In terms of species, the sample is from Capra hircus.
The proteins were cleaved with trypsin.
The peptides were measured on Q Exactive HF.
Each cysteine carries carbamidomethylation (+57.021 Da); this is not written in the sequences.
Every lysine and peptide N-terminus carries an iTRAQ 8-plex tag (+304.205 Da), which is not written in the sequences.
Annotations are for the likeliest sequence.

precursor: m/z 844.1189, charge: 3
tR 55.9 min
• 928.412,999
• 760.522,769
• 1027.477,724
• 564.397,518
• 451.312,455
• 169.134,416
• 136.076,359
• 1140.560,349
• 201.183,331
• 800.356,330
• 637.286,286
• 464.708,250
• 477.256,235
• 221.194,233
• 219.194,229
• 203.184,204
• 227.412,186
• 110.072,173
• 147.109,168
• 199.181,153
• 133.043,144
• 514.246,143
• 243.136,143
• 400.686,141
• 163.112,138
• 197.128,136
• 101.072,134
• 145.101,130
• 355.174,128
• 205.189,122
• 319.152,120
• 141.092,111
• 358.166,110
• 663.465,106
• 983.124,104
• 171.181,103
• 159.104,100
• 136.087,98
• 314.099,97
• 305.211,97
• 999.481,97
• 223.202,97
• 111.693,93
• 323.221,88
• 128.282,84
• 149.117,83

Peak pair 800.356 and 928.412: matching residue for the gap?
That is a gap of 128.056, so it matches glutamine (Q) (residue mass 128.059).

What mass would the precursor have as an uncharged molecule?
Take the m/z, subtract 1.00728, multiply what remains by 3, and you get 2529.335 Da.

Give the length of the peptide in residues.
The peptide has 16 residues.

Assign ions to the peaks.
y1 +K	451.312
y2 +L	564.397
y3 +V	663.465
y4 +P	760.522
b2 +GD	477.256
b3 +C	637.286
b4 +Y	800.356
b5 +Q	928.412
b6 +V	1027.477
b7 +L	1140.560
a6	999.481
internal-PV-28	169.134
internal-PV	197.128
immonium Q	101.072
immonium C(cam)	133.043
immonium Y	136.076
cleaved tag	305.211

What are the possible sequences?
{"GDCYQVLIEDCIPVLK": "99%"}